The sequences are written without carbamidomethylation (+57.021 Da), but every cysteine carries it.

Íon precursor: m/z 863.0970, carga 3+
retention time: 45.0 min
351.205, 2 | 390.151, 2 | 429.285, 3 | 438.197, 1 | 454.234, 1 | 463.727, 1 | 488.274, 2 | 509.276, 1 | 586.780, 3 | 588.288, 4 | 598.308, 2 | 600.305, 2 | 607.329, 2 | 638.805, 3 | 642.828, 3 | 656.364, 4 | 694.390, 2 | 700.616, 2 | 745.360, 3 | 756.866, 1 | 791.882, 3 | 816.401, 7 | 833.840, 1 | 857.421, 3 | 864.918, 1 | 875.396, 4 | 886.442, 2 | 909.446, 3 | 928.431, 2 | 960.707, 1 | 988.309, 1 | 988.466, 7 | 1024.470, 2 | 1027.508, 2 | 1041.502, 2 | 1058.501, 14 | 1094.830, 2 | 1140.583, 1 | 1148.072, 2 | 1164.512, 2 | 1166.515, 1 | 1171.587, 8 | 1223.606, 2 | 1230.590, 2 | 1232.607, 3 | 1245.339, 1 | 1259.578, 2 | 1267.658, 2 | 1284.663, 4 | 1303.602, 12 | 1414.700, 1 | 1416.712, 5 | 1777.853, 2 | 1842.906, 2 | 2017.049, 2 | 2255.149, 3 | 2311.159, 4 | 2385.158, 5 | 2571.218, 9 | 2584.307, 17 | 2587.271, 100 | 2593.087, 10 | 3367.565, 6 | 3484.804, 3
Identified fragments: none made
Likeliest peptide: unidentified

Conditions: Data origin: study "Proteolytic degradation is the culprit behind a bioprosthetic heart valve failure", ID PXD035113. Material from Homo sapiens was analysed. Enzyme: trypsin. Instrument | maXis.